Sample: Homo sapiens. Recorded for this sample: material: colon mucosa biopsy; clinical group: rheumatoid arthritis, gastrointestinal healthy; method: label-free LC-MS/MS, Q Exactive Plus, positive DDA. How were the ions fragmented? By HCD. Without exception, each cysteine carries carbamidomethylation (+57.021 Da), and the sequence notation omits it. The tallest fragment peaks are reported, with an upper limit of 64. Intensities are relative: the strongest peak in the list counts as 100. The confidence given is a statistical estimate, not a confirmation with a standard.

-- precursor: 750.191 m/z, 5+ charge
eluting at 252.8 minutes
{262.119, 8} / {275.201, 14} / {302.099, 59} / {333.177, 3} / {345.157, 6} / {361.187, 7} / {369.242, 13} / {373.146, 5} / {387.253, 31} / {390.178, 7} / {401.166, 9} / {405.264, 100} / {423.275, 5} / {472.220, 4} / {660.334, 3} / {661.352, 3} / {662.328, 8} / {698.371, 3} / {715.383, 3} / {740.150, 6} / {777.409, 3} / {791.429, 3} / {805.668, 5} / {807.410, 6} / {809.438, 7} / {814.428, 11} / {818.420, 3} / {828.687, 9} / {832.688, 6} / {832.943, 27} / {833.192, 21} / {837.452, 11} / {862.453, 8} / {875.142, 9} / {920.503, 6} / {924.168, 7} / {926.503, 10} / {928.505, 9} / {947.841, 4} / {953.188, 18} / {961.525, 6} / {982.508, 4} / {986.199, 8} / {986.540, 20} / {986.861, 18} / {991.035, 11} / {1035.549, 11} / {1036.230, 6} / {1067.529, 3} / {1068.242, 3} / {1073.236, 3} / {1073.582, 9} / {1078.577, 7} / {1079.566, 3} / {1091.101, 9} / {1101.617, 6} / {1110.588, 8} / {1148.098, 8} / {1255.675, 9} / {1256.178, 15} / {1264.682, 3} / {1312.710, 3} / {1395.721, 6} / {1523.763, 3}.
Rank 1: DADVQNFVSFISKDSIQKSLQMYLERLKEEKG at M+1 (probable, 85%)
PTMs: none | Molecular formula: C165H265N43O54S | Calculated monoisotopic mass: 3744.9033 Da | Bond coverage: 16 of 31 | Taxon: Homo sapiens | Measured neutral mass: 3745.919 Da (M+1 peak) | Stretches of unproven order: D1-D3, N6-F7, S12-K13, D14-Q17, S19-L20, L24-E29, E30-G32
Peak assignments:
| m/z | ion |
|---|---|
| 333.177 | y3 |
| 1101.617 | y9 |
| 1264.682 | y10 |
| 1395.721 | y11 |
| 698.371 | y11++ |
| 1523.763 | y12 |
| 862.453 | y14++ |
| 926.503 | y15++ |
| 1148.098 | y19++ |
| 1255.675 | y21++ |
| 837.452 | y21+++ |
| 875.142 | y22+++ |
| 924.168 | y23+++ |
| 953.188 | y24+++ |
| 986.199 | y25+++ |
| 1073.236 | y27+++ |
| 302.099 | b3 |
| 401.166 | b4 |
| 361.187 | internal NFV |
| 390.178 | internal QNF |
| 986.540 | y25+++ M+1 |
| 1256.178 | y21++ M+1 |